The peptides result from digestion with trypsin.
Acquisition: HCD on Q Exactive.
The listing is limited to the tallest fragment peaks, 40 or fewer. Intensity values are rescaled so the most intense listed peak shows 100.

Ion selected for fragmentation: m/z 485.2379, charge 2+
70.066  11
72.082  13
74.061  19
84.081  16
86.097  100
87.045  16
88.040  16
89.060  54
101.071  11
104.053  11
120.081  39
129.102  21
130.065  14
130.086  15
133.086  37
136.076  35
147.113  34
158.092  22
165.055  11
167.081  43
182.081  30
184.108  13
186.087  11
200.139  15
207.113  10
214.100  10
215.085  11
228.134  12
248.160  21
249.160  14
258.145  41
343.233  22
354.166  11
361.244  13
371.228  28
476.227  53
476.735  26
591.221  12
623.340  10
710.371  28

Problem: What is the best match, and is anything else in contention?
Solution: QMSFDLTK (prob. 99%)

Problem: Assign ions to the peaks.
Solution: 74.061 (imm. T); 84.081 (imm. K-NH3); 86.097 (imm. L/I); 88.040 (imm. D); 101.071 (a1+); 104.053 (imm. M); 120.081 (imm. F); 129.102 (y1-H2O+); 130.086 (y1-NH3+); 147.113 (y1+); 248.160 (y2+); 343.233 (y3-H2O+); 361.244 (y3+); 591.221 (b5-H2O+); 623.340 (y5+); 710.371 (y6+)

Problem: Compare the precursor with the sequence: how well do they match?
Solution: The mass error is -2.5 ppm, as the calculated m/z is 485.2391.

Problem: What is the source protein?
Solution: Kinase D-interacting substrate of 220 kDa (KIDINS220, Q9ULH0), residues 916 to 923.

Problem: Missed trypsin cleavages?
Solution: Count: 0.